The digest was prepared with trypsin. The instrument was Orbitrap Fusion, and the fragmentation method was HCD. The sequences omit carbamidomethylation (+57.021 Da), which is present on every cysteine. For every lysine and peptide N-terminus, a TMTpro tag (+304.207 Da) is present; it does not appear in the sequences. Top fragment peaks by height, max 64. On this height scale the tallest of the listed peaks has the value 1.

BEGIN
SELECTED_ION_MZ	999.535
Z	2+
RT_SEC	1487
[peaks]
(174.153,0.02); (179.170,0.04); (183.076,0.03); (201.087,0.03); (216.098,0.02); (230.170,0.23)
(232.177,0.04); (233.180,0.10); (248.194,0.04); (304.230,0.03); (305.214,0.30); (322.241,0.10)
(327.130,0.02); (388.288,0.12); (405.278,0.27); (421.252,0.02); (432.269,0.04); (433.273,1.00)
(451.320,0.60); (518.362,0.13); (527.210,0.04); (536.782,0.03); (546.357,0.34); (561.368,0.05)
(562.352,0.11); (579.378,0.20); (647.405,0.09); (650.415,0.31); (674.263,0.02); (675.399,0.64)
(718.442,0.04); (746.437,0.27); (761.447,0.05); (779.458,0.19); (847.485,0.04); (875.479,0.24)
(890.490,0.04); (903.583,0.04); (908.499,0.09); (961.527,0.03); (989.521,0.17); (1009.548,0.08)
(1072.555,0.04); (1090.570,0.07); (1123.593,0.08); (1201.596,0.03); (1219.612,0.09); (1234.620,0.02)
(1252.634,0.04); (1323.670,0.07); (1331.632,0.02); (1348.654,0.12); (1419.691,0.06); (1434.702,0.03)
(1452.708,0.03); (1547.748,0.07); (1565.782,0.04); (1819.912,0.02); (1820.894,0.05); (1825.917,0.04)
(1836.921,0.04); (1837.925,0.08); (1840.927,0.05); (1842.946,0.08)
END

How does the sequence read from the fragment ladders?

Precursor m/z 999.535 at 2+ works out to 1997.055 Da neutral mass.

Take water plus a proton (19.018) as the start and read the y series from the C-terminus:
y1 451.320: +432.302 = K(+304.21)
y2 579.378: +128.058 = Q
y3 650.415: +71.037 = A
y4 779.458: +129.043 = E
y5 908.499: +129.041 = E
y6 1009.548: +101.049 = T
y7 1123.593: +114.045 = N
y8 1252.634: +129.041 = E
y9 1323.670: +71.036 = A
y10 1452.708: +129.038 = E
Step from the final y ion to the whole peptide (MH+): 545.35 = a gap that fits L/I + Q, after taking off the terminal +304.21 (order open)

The b ladder begins at 1.007 (a proton) and is read from the N-terminus:
b1 433.273: +432.266 = Q with the terminal +304.21
b2 546.357: +113.084 = L/I
b3 675.399: +129.042 = E
b4 746.437: +71.038 = A
b5 875.479: +129.042 = E
b6 989.521: +114.042 = N
b7 1090.570: +101.049 = T
b8 1219.612: +129.042 = E
b9 1348.654: +129.042 = E
b10 1419.691: +71.037 = A
b11 1547.748: +128.057 = Q
Interval from the last b ion to the full peptide (MH+ less H2O): 432.30 = K(+304.21)

The peptide that matches is QLEAENTEEAQK, with a calculated mass of 1997.056 Da. The steps do not tell L from I, so the letters chosen there are not shown by the ladders.

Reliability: 99%
Fragment assignments: 183.076 [internal EA-H2O] | 201.087 [internal EA] | 216.098 [internal NT] | 305.214 [whole tag] | 405.278 [a1] | 433.273 [b1] | 451.320 [y1] | 518.362 [a2] | 546.357 [b2] | 561.368 [y2-H2O] | 562.352 [y2-NH3] | 579.378 [y2] | 647.405 [a3] | 650.415 [y3] | 675.399 [b3] | 718.442 [a4] | 746.437 [b4] | 761.447 [y4-H2O] | 779.458 [y4] | 847.485 [a5] | 875.479 [b5] | 890.490 [y5-H2O] | 908.499 [y5] | 961.527 [a6] | 989.521 [b6] | 1009.548 [y6] | 1072.555 [b7-H2O] | 1090.570 [b7] | 1123.593 [y7] | 1201.596 [b8-H2O] | 1219.612 [b8] | 1234.620 [y8-H2O] | 1252.634 [y8] | 1323.670 [y9] | 1331.632 [b9-NH3] | 1348.654 [b9] | 1419.691 [b10] | 1434.702 [y10-H2O] | 1452.708 [y10] | 1547.748 [b11]